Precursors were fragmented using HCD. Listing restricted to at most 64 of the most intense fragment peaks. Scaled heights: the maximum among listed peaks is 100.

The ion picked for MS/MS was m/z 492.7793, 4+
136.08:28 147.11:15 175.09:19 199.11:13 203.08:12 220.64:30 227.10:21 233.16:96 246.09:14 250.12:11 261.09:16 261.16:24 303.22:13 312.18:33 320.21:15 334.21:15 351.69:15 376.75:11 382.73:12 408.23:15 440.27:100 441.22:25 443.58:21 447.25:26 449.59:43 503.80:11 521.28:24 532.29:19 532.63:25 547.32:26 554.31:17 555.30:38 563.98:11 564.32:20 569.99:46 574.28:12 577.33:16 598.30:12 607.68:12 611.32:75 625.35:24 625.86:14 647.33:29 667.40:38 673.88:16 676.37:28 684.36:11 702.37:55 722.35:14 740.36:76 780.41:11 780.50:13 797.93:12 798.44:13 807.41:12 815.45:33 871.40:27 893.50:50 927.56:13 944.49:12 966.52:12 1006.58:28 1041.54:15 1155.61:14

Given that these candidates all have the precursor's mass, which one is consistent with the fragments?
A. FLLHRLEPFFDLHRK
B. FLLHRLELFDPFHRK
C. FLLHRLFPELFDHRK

Choice C, FLLHRLFPELFDHRK. Per candidate, the matched b and y ions number 17 for A, 12 for B and 22 for C.

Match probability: 0.99
Assigned peaks:
147.11 → y1
303.22 → y2
440.27 → y3
220.64 → y3²⁺
555.30 → y4
702.37 → y5
351.69 → y5²⁺
815.45 → y6
408.23 → y6²⁺
944.49 → y7
1041.54 → y8
521.28 → y8²⁺
797.93 → y12²⁺
532.29 → y12³⁺
569.99 → y13³⁺
607.68 → y14³⁺
261.16 → b2
667.40 → b5
334.21 → b5²⁺
780.50 → b6
927.56 → b7
577.33 → b9²⁺
684.36 → y5-H2O
233.16 → a2
199.11 → internal-PE-CO
227.10 → internal-PE
532.63 → y12³⁺ M+1